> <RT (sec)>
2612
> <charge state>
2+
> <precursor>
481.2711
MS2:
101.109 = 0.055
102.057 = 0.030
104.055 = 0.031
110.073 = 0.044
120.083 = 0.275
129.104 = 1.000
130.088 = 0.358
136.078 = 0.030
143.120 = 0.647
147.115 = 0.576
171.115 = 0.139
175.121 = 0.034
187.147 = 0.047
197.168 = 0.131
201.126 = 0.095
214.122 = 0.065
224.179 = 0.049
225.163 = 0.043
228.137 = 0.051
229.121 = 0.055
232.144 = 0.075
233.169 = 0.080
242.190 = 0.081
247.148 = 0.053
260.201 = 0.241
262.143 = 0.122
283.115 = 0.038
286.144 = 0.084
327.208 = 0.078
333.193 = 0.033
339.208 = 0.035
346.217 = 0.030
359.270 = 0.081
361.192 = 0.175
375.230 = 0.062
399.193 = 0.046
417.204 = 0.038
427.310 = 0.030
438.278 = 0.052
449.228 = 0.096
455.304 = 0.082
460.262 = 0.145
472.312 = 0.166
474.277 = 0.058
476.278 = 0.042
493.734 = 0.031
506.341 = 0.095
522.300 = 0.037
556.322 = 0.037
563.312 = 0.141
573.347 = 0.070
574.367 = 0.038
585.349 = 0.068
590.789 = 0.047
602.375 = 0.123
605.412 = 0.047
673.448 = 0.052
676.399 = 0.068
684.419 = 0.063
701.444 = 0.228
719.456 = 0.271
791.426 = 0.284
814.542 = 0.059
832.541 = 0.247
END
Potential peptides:
#1 GIDISTLDK | confident, 99%
PTMs: none; Mass error: +15.4 ppm; Bonds covered: 7 of 8; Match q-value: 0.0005; Protein's organism: Carnobacterium divergens; Residues whose order the peaks leave open: G1-I2
Peak labels: 129.104 y1-H2O | 143.120 a2 | 147.115 y1 | 130.088 y1-NH3 | 791.426 y7 | 563.312 y5 | 171.115 b2 | 262.143 y2 | 286.144 b3 | 676.399 y6 | 375.230 y3 | 101.109 K immonium | 476.278 y4 | 417.204 internal-DIST
Likely interfering peptide: KLNVFVIK, charge 2, m/z 480.82; its peaks: 242.190 b2 | 260.201 y2 | 359.270 y3 | 455.304 b4 | 506.341 y4 | 602.375 b5 | 605.412 y5 | 701.444 b6 | 719.456 y6 | 832.541 y7

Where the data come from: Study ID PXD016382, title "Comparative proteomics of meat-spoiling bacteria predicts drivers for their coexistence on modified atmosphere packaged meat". Conditions of this sample: material: bacterial cells; medium: meat simulation medium; time: exponential growth phase. The enzyme used for digestion was trypsin. The spectra come from Q Exactive HF-X, and fragmentation was by HCD.